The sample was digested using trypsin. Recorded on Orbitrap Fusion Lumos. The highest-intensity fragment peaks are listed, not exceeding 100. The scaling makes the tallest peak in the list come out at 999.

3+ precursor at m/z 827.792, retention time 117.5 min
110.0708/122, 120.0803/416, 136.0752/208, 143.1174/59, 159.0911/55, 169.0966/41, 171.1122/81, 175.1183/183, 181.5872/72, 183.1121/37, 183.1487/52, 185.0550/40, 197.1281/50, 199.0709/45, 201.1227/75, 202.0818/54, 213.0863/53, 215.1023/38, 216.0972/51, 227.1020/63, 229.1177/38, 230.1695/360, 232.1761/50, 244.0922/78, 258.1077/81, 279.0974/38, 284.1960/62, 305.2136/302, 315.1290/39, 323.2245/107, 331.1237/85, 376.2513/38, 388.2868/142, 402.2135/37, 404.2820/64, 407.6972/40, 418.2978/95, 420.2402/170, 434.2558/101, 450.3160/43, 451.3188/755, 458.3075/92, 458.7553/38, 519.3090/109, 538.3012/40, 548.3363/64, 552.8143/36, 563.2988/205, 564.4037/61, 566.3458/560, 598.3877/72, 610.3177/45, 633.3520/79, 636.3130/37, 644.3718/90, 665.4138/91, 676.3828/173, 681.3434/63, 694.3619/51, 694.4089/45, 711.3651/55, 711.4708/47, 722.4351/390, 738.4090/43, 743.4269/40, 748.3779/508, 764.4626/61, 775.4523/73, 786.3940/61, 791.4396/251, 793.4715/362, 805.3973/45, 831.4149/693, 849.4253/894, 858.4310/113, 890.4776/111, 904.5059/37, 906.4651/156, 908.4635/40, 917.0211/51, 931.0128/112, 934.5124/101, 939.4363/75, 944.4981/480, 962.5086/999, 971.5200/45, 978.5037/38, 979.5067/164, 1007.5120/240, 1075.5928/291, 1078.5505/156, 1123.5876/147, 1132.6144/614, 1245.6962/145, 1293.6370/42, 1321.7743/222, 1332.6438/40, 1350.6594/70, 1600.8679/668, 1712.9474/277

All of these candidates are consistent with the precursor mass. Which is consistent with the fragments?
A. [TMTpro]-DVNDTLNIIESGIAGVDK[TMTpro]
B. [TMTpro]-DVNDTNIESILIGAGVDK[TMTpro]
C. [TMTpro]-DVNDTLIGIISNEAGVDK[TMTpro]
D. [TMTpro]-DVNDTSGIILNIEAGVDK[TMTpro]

Result: C, [TMTpro]-DVNDTLIGIISNEAGVDK[TMTpro]. b and y ions matched to peaks: 11 for A, 10 for B, 15 for C and 10 for D.

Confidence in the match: almost certain
Fragment assignments:
143.12  internal-IG-CO
171.11  internal-IG
183.11  internal-IS-H2O
201.12  internal-IS
202.08  internal-SN
215.10  internal-VD
216.10  internal-NE-CO
244.09  internal-NE
258.11  internal-EAG
284.20  internal-LIG
305.21  cleaved tag
315.13  internal-NEA
331.12  internal-NDT
420.24  b1+
451.32  y1+
519.31  b2+
548.34  y2-H2O+
566.35  y2+
633.35  b3+
665.41  y3+
722.44  y4+
748.38  b4+
793.47  y5+
831.41  b5-H2O+
849.43  b5+
904.51  y6-H2O+
934.51  a6+
944.50  b6-H2O+
962.51  b6+
1075.59  b7+
1123.59  y8+
1132.61  b8+
1245.70  b9+